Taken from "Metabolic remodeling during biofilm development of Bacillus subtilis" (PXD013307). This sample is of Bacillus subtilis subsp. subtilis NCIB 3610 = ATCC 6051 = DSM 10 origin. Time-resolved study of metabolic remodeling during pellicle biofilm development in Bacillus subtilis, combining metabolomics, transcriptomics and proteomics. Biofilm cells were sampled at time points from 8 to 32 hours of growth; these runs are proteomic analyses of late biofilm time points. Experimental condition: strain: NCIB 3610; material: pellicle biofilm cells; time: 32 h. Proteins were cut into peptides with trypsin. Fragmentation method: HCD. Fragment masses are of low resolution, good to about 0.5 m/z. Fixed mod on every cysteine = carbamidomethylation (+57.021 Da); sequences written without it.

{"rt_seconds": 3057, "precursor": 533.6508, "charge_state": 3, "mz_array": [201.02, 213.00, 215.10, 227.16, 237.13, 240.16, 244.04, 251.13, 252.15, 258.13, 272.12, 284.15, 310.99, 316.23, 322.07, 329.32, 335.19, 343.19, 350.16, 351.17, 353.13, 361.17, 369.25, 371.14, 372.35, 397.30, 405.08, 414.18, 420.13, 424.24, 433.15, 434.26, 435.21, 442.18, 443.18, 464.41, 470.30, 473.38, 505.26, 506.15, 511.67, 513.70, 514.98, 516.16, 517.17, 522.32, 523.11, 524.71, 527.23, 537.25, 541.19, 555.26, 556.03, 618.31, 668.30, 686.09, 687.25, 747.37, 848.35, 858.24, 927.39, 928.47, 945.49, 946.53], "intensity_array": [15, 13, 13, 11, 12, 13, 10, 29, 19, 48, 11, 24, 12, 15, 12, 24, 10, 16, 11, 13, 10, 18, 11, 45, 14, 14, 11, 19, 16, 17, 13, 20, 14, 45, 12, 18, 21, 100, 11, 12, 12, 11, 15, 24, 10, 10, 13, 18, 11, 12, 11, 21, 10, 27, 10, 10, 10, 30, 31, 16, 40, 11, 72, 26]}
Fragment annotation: y3 at 361.17, y6 at 618.31, y7 at 747.37, y8 at 848.35, y9 at 945.49, y9²⁺ at 473.38, b3 at 272.12, b5 at 442.18, b6 at 555.26, y3-H2O at 343.19, b6-H2O at 537.25, a5 at 414.18, b5 M+1 at 443.18, y9 M+1 at 946.53
Best match: ALSGLIVPTEGSITIK
Reliability: almost certain, 99%
Bond coverage: 8 of 15
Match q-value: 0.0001
Protein match: Uncharacterized ABC transporter ATP-binding protein YybJ (yybJ, P37494)
Position in protein: 46-61
Neutral mass: 1597.931 Da
Order not shown by the fragments: A1-S3, G4-L5, G11-I13, T14-K16